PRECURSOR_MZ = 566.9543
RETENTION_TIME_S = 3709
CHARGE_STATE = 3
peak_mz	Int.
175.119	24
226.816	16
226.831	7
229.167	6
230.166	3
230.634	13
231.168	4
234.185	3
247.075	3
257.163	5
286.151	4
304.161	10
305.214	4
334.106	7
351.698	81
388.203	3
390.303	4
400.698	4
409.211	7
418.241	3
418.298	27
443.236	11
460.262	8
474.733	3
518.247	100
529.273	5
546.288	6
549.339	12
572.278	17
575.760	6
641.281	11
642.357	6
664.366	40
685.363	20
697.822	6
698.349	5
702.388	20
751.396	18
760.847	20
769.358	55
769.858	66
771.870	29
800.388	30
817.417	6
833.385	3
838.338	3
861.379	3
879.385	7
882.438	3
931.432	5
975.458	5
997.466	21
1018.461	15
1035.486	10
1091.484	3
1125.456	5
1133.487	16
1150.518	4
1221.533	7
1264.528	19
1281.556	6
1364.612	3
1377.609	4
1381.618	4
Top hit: [TMTpro]-LMDSMDLERER (99%)
Modifications: a TMTpro tag on the N-terminus
Formula: C63[13C]7H120N18[15N]2O24S2
Precursor error: +0.6 ppm
Bonds covered: 9 of 10
Protein's organism: Bdellovibrio bacteriovorus
Residues the ladder does not order: L7-E8
Peak labels: [(175.12, "y1"), (230.63, "y3²⁺"), (247.08, "int MD"), (286.15, "y2-H2O"), (304.16, "y2"), (305.21, "tag ion"), (334.11, "int MDS"), (351.70, "y5²⁺"), (390.30, "a1"), (400.70, "y6-NH3²⁺"), (409.21, "y6²⁺"), (418.30, "b1"), (443.24, "y3-NH3"), (460.26, "y3"), (474.73, "y7²⁺"), (518.25, "y8²⁺"), (549.34, "b2"), (572.28, "y4-NH3"), (575.76, "y9²⁺"), (641.28, "y10²⁺"), (664.37, "b3"), (685.36, "y5-NH3"), (698.35, "b9²⁺"), (702.39, "y5"), (751.40, "b4"), (800.39, "y6-NH3"), (817.42, "y6"), (882.44, "b5"), (931.43, "y7-NH3"), (997.47, "b6"), (1018.46, "y8-NH3"), (1035.49, "y8"), (1133.49, "y9-NH3"), (1150.52, "y9"), (1264.53, "y10-NH3"), (1281.56, "y10")]

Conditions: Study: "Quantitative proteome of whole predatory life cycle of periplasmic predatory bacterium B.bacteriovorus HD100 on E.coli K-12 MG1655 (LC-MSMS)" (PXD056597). Sample organism: Bdellovibrio bacteriovorus HD100. Sample conditions: strain: HD100 and K-12 MG1655; material: cell pellet; genotype: wild type; medium: Ca/HEPES buffer. Peptides were generated by digestion with trypsin. The instrument was Orbitrap Fusion Lumos.